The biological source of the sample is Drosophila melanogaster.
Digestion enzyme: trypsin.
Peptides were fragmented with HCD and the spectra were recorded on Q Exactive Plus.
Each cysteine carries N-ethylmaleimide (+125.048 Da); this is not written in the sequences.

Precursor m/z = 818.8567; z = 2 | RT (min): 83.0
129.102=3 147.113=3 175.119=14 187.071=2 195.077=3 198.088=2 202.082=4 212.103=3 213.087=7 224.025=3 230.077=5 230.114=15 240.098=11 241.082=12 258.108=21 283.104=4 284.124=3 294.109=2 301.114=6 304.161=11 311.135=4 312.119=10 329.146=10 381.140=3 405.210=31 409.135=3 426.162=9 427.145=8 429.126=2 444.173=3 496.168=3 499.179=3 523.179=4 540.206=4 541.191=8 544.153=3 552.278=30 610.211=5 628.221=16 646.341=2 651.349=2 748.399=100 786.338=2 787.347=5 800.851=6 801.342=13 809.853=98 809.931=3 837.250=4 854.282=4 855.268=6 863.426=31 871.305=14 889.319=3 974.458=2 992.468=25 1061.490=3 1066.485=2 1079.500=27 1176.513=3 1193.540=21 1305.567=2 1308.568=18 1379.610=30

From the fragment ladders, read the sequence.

With m/z 818.8567 and charge 2+, the precursor has a neutral mass of 1635.699 Da.

The y series goes from the C-terminus, and its starting value is water plus a proton (19.018):
y1 175.119: +156.101 = R
y2 304.161: +129.042 = E
y3 405.210: +101.049 = T
y4 552.278: +147.068 = F
y5 651.349: +99.071 = V
y6 748.399: +97.050 = P
y7 863.426: +115.027 = D
y8 992.468: +129.042 = E
y9 1079.500: +87.032 = S
y10 1193.540: +114.040 = N
y11 1308.568: +115.028 = D
y12 1379.610: +71.042 = A
From the end of the y ladder to the whole peptide (MH+): 257.10 = a gap consistent with E + Q

Take a proton (1.007) as the start and read the b series from the N-terminus:
b2 258.108: +257.101 = a gap consistent with A + W, or E + Q
b3 329.146: +71.038 = A
b4 444.173: +115.027 = D
b(n) 889.319: +445.146 = a stretch that the mass alone does not identify

These steps get as far as {257.101}ADNSEDPVFTER, leaving the gaps open.

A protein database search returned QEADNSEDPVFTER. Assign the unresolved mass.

The gap of 257.101 is QE, calculated 257.101.
Total: 1635.701 Da calculated, 1635.699 Da from the precursor.

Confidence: near certain, 99%
What each peak is: 175.12 is y1 | 187.07 is int(AD) | 202.08 is int(NS) | 213.09 is int(DP) | 230.08 is int(DN) | 230.11 is a2 | 240.10 is b2-H2O | 241.08 is b2-NH3 | 258.11 is b2 | 301.11 is int(ADN) | 304.16 is y2 | 311.14 is b3-H2O | 312.12 is b3-NH3 | 329.15 is b3 | 405.21 is y3 | 426.16 is b4-H2O | 427.15 is b4-NH3 | 444.17 is b4 | 540.21 is b5-H2O | 541.19 is b5-NH3 | 552.28 is y4 | 628.22 is b6-NH3 | 651.35 is y5 | 748.40 is y6 | 809.85 is parent-H2O++ | 863.43 is y7 | 871.31 is b8-H2O | 889.32 is b8 | 974.46 is y8-H2O | 992.47 is y8 | 1061.49 is y9-H2O | 1079.50 is y9 | 1176.51 is y10-NH3 | 1193.54 is y10 | 1308.57 is y11 | 1379.61 is y12